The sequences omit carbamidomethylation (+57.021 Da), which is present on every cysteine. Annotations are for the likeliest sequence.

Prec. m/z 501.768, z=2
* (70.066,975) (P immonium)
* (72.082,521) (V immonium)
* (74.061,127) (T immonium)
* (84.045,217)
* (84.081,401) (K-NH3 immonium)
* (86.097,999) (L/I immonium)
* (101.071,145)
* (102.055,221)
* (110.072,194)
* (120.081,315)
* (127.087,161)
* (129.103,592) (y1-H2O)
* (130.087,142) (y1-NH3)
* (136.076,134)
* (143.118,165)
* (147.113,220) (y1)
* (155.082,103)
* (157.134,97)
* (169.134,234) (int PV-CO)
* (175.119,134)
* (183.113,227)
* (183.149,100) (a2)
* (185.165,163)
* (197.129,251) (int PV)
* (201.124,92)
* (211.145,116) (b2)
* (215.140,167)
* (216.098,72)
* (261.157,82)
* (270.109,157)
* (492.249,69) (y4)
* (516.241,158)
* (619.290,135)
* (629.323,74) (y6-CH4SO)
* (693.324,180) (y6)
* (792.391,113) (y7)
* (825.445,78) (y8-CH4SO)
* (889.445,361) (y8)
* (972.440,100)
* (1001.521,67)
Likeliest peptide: LPVNSPM[Oxidation]TK
Conf.: 65%
Other possibilities: LPVNSP[Oxidation]MTK, 30%
The fragments leave the site open.
Protein: Chromogranin-A (Chga, P26339)
Residues: 19-27
Organism: Mus musculus

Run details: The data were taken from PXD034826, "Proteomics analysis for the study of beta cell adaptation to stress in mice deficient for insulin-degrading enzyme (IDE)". Organism: Mus musculus. The protease here was trypsin. MS used: timsTOF. Charge deconvolution was applied to those fragments whose charge was readable.